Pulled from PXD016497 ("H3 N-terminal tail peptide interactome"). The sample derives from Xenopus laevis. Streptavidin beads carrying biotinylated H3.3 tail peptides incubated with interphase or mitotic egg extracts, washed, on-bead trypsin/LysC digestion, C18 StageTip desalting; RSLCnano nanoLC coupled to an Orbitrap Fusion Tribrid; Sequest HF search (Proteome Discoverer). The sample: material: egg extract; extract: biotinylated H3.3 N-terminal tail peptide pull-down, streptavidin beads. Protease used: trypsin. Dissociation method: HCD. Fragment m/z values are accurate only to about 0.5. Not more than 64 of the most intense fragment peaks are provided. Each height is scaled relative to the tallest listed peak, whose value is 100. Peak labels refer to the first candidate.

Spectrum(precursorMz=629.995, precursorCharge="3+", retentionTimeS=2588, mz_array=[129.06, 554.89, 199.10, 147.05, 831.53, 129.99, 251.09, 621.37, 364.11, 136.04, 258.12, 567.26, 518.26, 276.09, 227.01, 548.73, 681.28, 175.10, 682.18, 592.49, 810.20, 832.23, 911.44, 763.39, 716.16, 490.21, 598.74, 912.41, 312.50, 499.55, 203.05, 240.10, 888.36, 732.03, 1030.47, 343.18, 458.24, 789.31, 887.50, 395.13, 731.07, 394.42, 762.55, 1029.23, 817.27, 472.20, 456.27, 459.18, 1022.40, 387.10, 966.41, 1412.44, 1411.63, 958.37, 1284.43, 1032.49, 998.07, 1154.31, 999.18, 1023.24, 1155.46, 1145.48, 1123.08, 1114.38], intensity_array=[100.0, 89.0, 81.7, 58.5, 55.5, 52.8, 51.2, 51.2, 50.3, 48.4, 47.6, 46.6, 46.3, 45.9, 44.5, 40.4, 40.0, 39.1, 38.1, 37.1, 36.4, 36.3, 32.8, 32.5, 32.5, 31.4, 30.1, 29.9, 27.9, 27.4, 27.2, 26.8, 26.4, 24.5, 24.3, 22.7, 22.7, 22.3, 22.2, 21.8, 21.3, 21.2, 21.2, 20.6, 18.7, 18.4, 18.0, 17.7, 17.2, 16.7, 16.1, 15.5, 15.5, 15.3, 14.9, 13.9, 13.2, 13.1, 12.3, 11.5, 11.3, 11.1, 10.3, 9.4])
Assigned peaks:
  147.05 y(1) +K
  276.09 y(2) +E
  203.05 y(3)++ +E
  518.26 y(4) +L
  681.28 y(5) +Y
  810.20 y(6) +E
  911.44 y(7) +T
  456.27 y(7)++
  1411.63 y(11)
  831.53 y(13)++ +HL
  554.89 y(13)+++
  888.36 y(14)++ +L
  592.49 y(14)+++
  227.01 b(2) +IL
  364.11 b(3) +H
  129.06 y(1)-H2O
  258.12 y(2)-H2O
  387.10 y(3)-H2O
  1022.40 y(8)-NH3
  199.10 a(2)
  136.04 Imm-Y
  1023.24 y(8)-NH3 isotope
  1412.44 y(11) isotope
Proposed peptides:
#1 ILHLKEDQTEYLEEK (secure)
Elemental formula: C84H134N20O29
Monoisotopic mass: 1886.9626 Da
Explained intensity: 48%
Backbone bonds with an ion: 11 of 14
Measured neutral mass: 1886.963 Da
Peptide ends: one end was not made by the enzyme
Order not shown by the fragments: K5-Q8